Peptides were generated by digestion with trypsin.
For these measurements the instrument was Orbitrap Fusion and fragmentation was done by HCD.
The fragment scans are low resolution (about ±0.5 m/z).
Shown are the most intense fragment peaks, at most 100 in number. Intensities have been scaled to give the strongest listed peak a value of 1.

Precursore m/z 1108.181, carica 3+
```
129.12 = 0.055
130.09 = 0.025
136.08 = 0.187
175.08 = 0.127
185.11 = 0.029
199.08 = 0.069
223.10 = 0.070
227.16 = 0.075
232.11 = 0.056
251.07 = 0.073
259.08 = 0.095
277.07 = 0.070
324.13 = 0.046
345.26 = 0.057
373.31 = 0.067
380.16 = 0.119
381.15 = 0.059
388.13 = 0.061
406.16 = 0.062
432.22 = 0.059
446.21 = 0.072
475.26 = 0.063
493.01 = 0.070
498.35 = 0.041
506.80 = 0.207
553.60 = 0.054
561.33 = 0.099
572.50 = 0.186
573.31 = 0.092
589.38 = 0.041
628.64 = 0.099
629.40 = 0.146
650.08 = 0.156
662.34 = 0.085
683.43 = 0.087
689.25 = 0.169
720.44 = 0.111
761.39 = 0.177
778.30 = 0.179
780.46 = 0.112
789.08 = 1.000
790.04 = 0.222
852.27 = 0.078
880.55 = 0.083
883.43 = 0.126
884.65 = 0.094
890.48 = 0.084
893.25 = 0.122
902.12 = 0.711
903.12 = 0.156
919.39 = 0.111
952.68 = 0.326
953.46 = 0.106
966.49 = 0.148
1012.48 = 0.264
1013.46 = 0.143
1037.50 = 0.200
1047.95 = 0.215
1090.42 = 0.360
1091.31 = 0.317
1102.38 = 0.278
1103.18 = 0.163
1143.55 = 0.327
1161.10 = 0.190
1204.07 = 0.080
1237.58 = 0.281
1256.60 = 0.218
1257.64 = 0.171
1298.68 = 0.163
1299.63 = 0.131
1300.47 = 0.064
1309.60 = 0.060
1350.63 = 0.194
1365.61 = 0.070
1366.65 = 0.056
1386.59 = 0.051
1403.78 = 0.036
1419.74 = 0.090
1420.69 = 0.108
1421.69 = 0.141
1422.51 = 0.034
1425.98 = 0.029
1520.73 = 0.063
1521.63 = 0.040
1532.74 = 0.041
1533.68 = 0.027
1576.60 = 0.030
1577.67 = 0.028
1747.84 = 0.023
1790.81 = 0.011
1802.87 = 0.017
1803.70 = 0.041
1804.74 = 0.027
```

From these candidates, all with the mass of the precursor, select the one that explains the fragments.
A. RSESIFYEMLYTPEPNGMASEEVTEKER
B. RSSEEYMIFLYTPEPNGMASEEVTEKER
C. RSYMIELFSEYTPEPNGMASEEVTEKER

A; RSESIFYEMLYTPEPNGMASEEVTEKER.

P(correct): 0.99
Marked peaks:
- 129.12: a1
- 136.08: imm(Y)
- 175.08: y1
- 227.16: b2-NH3
- 345.26: a3
- 373.31: b3
- 432.22: y3
- 506.80: b8²⁺
- 561.33: y4
- 572.50: b9²⁺
- 589.38: y10²⁺
- 662.34: y5
- 683.43: y12²⁺
- 720.44: b6
- 761.39: y6
- 789.08: y14²⁺
- 883.43: b7
- 890.48: y7
- 902.12: y16²⁺
- 952.68: y17²⁺
- 1012.48: b8
- 1013.46: b8 iso1
- 1090.42: y19²⁺
- 1102.38: parent-H2O³⁺
- 1143.55: b9
- 1256.60: b10
- 1257.64: b10 iso1
- 1365.61: y12
- 1366.65: y12 iso1
- 1419.74: b11
- 1520.73: b12
- 1521.63: b12 iso1
- 1576.60: y14
- 1577.67: y14 iso1
- 1802.87: y16